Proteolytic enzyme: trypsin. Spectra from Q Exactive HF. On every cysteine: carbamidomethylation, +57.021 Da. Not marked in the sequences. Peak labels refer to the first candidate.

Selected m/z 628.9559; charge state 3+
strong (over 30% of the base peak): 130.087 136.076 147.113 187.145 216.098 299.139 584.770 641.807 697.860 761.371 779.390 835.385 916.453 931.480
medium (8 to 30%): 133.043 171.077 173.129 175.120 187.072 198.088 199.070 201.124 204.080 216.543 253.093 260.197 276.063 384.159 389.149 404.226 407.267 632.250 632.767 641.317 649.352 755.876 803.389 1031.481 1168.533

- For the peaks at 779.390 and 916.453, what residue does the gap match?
  Spacing 137.063 -> histidine (H), residue mass 137.059.

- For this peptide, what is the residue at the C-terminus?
  Lysine, i.e. K.

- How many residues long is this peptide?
  Residues: 16.

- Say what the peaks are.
  147.113	y(1) +K
260.197	y(2) +L
407.267	y(3) +F
779.390	y(7)
916.453	y(8) +H
1031.481	y(9) +D
1168.533	y(10) +H
584.770	y(10)(2+)
641.317	y(11)(2+) +L
697.860	y(12)(2+) +L
835.385	y(14)(2+) +CD
216.098	b(2) +TN
130.087	y(1)-NH3
761.371	y(7)-H2O
198.088	b(2)-H2O
199.070	b(2)-NH3
187.072	int(GE)
253.093	int(HD)
276.063	int(CD)
389.149	int(CDL)
133.043	Imm-C(cam)

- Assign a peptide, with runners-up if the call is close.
  TNCDLLHDHGEADFLK
Confidence: firm